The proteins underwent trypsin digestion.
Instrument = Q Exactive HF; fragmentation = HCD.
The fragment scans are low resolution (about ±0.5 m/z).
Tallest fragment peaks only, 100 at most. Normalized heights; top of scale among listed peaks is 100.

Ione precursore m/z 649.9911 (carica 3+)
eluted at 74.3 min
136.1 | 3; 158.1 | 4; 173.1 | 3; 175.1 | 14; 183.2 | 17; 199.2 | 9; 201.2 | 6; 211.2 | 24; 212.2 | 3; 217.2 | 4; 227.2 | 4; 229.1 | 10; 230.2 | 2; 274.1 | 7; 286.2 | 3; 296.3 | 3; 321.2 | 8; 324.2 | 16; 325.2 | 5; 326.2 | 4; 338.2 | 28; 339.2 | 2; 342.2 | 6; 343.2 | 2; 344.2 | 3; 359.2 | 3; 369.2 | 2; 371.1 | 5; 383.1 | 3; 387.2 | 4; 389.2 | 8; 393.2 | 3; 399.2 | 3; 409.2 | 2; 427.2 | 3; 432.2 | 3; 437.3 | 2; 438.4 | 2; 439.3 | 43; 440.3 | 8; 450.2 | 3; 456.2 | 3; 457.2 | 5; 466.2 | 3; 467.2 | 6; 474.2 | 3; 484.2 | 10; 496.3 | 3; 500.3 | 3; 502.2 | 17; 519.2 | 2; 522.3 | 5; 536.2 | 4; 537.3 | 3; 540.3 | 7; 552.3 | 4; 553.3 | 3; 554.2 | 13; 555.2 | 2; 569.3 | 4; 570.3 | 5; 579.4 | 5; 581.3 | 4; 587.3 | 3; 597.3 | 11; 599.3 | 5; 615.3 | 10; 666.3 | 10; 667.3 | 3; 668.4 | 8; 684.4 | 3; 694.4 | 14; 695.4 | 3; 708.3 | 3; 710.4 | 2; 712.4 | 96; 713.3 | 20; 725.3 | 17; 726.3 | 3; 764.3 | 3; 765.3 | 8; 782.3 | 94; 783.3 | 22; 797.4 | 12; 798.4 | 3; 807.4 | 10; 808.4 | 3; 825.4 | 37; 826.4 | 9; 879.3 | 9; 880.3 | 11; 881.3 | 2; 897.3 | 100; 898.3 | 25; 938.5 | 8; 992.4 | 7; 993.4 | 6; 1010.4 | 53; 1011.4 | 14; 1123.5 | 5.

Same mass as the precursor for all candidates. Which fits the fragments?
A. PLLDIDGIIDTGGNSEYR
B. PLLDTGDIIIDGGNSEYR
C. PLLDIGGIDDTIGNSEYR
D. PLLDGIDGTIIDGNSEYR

Answer: B
Looking at matched b and y ions, we get 12 for A, 18 for B, 11 for C and 10 for D.

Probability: 99%
Fragment ions:
y8 897.3
b7 712.4
y7 782.3
y9 1010.4
b4 439.3
b8 825.4
y2 338.2
y8 M+1 898.3
b2 211.2
y7 M+1 783.3
b7 M+1 713.3
a2 183.2
y6 725.3
b3 324.2
y1 175.1
b7-H2O 694.4
y9 M+1 1011.4
y4 554.2
y8-NH3 880.3
b6 597.3
b8-H2O 807.4
y8-H2O 879.3
b8 M+1 826.4
b4 M+1 440.3
b9 938.5
y7-NH3 765.3
y5 668.4
b5 540.3
y3 467.2
b5-H2O 522.3
y10 1123.5
y4-H2O 536.2
y1-NH3 158.1
b7-H2O M+1 695.4
immonium Y 136.1
y7-H2O 764.3
y6 M+1 726.3
y3-NH3 450.2
b8-H2O M+1 808.4
y6-NH3 708.3
a3 296.3
y8-NH3 M+1 881.3
y4 M+1 555.2